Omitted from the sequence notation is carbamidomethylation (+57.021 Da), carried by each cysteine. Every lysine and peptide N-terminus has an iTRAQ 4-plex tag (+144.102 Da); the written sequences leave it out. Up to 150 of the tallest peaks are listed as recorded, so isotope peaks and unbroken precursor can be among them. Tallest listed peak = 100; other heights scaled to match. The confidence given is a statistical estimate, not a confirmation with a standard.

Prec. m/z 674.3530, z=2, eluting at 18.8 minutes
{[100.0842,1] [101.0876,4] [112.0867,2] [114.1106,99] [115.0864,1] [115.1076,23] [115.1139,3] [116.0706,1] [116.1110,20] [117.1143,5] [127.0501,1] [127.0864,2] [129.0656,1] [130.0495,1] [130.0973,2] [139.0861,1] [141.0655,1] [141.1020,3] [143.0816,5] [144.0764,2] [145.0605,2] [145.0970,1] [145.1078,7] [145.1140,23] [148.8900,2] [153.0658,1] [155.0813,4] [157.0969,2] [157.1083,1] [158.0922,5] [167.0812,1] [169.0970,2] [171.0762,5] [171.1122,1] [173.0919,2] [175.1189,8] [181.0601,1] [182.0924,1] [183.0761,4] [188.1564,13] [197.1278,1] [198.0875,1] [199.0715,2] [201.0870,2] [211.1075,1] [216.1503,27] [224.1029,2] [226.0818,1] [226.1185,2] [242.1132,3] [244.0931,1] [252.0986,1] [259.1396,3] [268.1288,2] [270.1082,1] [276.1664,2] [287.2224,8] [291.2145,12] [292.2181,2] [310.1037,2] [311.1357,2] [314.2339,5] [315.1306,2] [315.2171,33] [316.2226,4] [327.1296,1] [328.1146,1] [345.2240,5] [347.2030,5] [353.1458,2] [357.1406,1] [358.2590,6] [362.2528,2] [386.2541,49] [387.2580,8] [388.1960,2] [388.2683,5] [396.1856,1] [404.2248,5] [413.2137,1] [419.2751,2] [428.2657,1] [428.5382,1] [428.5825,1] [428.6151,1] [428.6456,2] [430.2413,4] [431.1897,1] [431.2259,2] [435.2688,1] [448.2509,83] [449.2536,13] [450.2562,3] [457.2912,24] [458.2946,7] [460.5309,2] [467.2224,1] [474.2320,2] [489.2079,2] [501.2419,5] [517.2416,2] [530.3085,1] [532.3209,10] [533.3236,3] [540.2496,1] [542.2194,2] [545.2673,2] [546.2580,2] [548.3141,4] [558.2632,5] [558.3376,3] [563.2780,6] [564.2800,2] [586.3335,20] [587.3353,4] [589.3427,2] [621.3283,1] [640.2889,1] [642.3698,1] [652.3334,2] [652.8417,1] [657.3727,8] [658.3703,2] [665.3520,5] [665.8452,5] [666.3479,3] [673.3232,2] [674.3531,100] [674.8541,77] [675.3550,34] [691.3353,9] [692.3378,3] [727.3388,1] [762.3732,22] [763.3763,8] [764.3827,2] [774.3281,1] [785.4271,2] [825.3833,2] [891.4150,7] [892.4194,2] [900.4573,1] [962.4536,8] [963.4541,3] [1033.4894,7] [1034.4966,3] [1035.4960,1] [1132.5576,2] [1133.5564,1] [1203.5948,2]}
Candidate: AVAAEAQDTATR (0.99)
PTMs: only the fixed ones; Chemical formula: C52[13C]3H94N17[15N]O21; Measured neutral mass: 1346.691 Da; Order taken from the database: none
Assigned peaks:
112.09  Imm-R-17
114.11  tag reporter
115.09  int(AA-28)
115.11  tag reporter
115.11  tag reporter
116.11  tag reporter
117.11  tag reporter
143.08  int(AA)
145.10  int(TA-28)
145.11  cleaved tag
155.08  int(TA-18)
157.11  y(1)-18
158.09  y(1)-17
171.11  int(VA)
173.09  int(TA)
175.12  y(1)
183.08  int(AE-18)
201.09  int(AE)
244.09  int(QD)
259.14  y(2)-17
276.17  y(2)
287.22  a(2)
315.13  int(AQD)
315.22  b(2)
316.22  b(2) iso1
347.20  y(3)
358.26  a(3)
386.25  b(3)
387.26  b(3) iso1
430.24  y(4)-18
431.23  y(4)-17
448.25  y(4)
449.25  y(4) iso1
450.26  y(4) iso2
457.29  b(4)
458.29  b(4) iso1
545.27  y(5)-18
558.34  a(5)
563.28  y(5)
564.28  y(5) iso1
586.33  b(5)
587.34  b(5) iso1
657.37  b(6)
658.37  b(6) iso1
665.35  precursor-18(2+)
665.85  precursor-17(2+)
666.35  precursor-17(2+) iso1
674.35  precursor(2+)
674.85  precursor(2+) iso1
675.36  precursor(2+) iso2
691.34  y(6)
692.34  y(6) iso1
762.37  y(7)
763.38  y(7) iso1
764.38  y(7) iso2
785.43  b(7)
891.42  y(8)
892.42  y(8) iso1
900.46  b(8)
962.45  y(9)
963.45  y(9) iso1
1033.49  y(10)
1034.50  y(10) iso1
1035.50  y(10) iso2
1132.56  y(11)
1133.56  y(11) iso1

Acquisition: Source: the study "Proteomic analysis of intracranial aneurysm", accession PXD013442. The sample was prepared from Homo sapiens. The protein sample was treated with trypsin for digestion. Spectra from LTQ Orbitrap, fragmentation method HCD.